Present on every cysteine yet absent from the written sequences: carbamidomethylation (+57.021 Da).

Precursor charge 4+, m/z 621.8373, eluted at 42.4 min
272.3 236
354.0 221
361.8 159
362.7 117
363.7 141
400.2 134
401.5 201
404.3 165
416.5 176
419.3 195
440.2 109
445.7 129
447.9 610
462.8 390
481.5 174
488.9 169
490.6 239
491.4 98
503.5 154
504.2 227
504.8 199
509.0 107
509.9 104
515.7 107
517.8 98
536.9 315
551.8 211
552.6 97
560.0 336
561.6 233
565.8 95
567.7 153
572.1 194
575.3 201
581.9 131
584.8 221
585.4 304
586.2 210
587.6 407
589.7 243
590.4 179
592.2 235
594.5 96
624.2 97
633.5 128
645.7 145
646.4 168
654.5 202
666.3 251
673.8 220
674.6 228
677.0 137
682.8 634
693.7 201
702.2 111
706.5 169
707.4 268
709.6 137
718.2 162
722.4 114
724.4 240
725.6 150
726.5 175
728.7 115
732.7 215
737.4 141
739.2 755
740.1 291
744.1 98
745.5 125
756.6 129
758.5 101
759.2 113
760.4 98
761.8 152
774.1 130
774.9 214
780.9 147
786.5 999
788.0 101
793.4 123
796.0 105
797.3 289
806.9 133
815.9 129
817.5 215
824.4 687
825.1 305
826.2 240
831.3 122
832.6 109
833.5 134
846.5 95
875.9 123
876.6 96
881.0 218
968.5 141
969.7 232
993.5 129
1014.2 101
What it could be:
- KAEEEHLGILGPQ(+0.98)LHADVGDKVK (prob. 65%)
- KAEEEHLGILGPQLHADVGDKVK as its M+1 isotope (prob. 15%)
- another sequence or form (prob. 20%)
Deamidation and a 13C precursor both add about 1 Da.
Ion assignments, taking the likeliest candidate: 447.9 b8(2+) | 654.5 y12(2+) | 682.8 y13(2+) | 724.4 b6 | 739.2 y14(2+) | 759.2 b14(2+) | 786.5 y22(3+) | 796.0 y15(2+) | 824.4 y16(2+) | 831.3 y8 | 881.0 y17(2+) | 968.5 y9 | 1014.2 y19(2+)

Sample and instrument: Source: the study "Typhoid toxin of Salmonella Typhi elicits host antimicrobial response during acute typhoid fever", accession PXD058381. Sample species: Homo sapiens. Experimental condition: material: blood plasma, immunodepleted of 14 abundant proteins. Digest: trypsin. The instrument was LTQ Orbitrap Elite, and the fragmentation method was CID. MS2 resolution: low (0.5 m/z tolerance).